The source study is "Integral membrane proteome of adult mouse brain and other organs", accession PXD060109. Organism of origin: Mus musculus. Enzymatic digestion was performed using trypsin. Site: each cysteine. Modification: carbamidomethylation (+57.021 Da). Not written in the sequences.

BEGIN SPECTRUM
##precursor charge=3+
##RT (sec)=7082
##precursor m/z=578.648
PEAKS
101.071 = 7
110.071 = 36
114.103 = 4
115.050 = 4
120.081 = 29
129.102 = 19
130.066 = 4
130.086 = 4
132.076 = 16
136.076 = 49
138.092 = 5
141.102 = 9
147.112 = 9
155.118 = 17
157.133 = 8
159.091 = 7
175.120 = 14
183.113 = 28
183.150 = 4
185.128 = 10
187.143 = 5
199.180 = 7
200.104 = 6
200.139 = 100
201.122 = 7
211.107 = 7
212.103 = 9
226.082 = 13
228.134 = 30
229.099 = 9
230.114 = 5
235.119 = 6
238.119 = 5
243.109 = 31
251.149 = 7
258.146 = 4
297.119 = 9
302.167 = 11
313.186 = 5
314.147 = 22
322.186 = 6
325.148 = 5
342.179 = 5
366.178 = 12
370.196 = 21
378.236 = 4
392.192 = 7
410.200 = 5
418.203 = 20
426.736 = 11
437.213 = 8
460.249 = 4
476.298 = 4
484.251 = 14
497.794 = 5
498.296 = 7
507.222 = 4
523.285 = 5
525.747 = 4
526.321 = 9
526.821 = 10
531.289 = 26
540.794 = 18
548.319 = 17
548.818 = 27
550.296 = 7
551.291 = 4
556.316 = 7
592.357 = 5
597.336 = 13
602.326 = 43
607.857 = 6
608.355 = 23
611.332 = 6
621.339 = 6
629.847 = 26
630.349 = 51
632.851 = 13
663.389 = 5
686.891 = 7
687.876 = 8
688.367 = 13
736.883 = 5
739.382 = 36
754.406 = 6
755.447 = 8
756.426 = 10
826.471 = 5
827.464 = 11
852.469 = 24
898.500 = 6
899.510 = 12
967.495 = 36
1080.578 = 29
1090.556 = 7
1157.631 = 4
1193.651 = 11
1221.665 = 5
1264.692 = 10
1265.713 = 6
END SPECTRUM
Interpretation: NLNQALLDLHALGS[+27.9949]AR, probability 0.85
Monoisotopic mass: 1732.9220 Da | Cleavages seen: 12 of 15 | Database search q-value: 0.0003 | Residues the ladder does not order: N1-L2, G13-A15
Peak identities: 101.07 [Imm-Q], 110.07 [Imm-H], 157.13 [int AL-CO], 175.12 [y1], 185.13 [int AL], 200.10 [int QA], 200.14 [a2], 211.11 [b2-NH3], 228.13 [b2], 243.11 [int NQ], 251.15 [int LH], 313.19 [int QAL], 314.15 [int NQA], 322.19 [int LHA], 325.15 [b3-NH3], 342.18 [b3], 366.18 [int DLH], 370.20 [y7²⁺], 418.20 [y4], 426.74 [y8²⁺], 437.21 [int DLHA], 484.25 [y9²⁺], 531.29 [y5], 540.79 [y10²⁺], 597.34 [y11²⁺], 602.33 [y6], 632.85 [y12²⁺], 687.88 [y13-H2O²⁺], 688.37 [y13-NH3²⁺], 739.38 [y7], 852.47 [y8], 967.50 [y9], 1080.58 [y10], 1193.65 [y11], 1264.69 [y12]